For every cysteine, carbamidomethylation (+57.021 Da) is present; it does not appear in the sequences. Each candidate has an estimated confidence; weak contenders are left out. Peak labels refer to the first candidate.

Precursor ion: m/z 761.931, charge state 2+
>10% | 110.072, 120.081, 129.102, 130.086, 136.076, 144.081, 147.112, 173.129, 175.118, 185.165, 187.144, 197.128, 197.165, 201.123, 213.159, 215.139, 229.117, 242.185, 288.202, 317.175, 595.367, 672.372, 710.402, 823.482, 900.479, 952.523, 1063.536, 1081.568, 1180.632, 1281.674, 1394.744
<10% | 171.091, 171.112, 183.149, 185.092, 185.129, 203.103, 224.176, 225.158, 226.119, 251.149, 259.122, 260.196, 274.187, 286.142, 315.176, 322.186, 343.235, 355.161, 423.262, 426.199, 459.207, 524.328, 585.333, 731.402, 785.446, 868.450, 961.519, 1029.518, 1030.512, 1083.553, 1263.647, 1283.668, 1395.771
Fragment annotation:
| m/z | ion |
|---|---|
| 595.37 | y5 |
| 1081.57 | y9 |
| 175.12 | y1 |
| 110.07 | immonium H |
| 1281.67 | y11 |
| 952.52 | y8 |
| 1180.63 | y10 |
| 823.48 | y7 |
| 710.40 | y6 |
| 1063.54 | y9-H2O |
| 1394.74 | y12 |
| 242.19 | b2 |
| 224.18 | b2-H2O |
| 1263.65 | y11-H2O |
| 524.33 | y4 |
| 274.19 | y2 |
| 225.16 | b2-NH3 |
| 343.24 | b3 |
| 322.19 | internal-AHL |
| 459.21 | internal-TVEE |
Match: KLTVEEIDAHLVR
Est. probability: 0.99
Calculated mass: 1521.8515 Da
From protein: Proteasome subunit alpha type-6 (A0A3Q0KVA6)
Protein positions: 231-243
Protein's organism: Schistosoma mansoni
Measured neutral mass: 1521.847 Da
Order not fixed by the main ion series: H10-L11

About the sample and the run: This one is from Schistosoma mansoni. Experimental condition: material: male head; time: adult, 45 days after mouse infection; sex: male. Protein digestion was performed with trypsin.